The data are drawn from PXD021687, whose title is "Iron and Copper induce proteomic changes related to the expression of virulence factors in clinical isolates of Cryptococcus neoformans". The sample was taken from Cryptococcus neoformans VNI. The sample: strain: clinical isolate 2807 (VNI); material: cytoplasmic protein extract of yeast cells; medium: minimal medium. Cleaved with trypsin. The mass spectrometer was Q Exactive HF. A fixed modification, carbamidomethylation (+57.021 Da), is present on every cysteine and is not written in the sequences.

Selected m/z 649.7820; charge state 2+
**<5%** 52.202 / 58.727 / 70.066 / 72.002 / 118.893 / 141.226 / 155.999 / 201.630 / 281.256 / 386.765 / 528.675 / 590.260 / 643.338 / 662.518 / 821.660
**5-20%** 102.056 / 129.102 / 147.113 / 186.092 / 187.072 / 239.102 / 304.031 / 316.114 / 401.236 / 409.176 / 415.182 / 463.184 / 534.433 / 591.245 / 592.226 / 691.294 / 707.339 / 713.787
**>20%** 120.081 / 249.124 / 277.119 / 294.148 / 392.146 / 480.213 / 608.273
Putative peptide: FEDAEVQADM[Oxidation]K
Chance of being right: 99%
Calculated monoisotopic mass: 1297.5496 Da
Intensity explained: 85%
Protein match: Transcriptional coregulator SSA1 (SSA1, J9VZ70)
Neutral mass: 1297.549 Da
Order taken from the database: F1-E2
Assigned peaks: 147.113 -> y1; 294.148 -> y2; 409.176 -> y3; 480.213 -> y4; 608.273 -> y5; 707.339 -> y6; 277.119 -> b2; 392.146 -> b3; 463.184 -> b4; 592.226 -> b5; 691.294 -> b6; 129.102 -> y1-H2O; 590.260 -> y5-H2O; 591.245 -> y5-NH3; 643.338 -> y6-CH4SO; 249.124 -> a2; 187.072 -> DA internal; 316.114 -> EDA internal; 415.182 -> DAEV internal; 102.056 -> imm. E; 120.081 -> imm. F